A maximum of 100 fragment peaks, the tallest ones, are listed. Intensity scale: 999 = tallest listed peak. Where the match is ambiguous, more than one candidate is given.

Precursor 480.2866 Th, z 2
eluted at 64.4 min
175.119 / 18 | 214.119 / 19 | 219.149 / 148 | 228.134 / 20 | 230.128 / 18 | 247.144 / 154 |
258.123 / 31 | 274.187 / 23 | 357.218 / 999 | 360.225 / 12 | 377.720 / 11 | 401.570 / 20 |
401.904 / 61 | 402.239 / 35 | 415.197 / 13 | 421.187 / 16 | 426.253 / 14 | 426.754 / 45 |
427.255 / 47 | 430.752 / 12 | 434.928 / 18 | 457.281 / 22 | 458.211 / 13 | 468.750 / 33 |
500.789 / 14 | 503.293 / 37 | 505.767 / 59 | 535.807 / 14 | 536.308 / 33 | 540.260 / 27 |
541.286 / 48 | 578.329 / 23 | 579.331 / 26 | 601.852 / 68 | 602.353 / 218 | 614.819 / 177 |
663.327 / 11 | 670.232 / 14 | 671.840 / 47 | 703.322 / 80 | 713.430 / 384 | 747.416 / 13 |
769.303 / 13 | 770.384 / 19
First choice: VFPIGAVTR
Estimated confidence: very likely
Chemical formula: C45H74N12O11
Cleavages seen: 4 of 8
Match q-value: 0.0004
Fragment annotation: 357.218 y7++ | 713.430 y7 | 247.144 b2 | 219.149 a2 | 503.293 y5 | 457.281 b4 | 228.134 internal GAV | 175.119 y1 | 430.752 y8++

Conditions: Recorded for this sample: organism: acid mine drainage microbial community; material: biofilm; time: time point 0; setting: laboratory bioreactor, 40 °C, aerobic. Proteolysis was carried out with trypsin. Fragmentation: CID; instrument: LTQ Orbitrap Velos.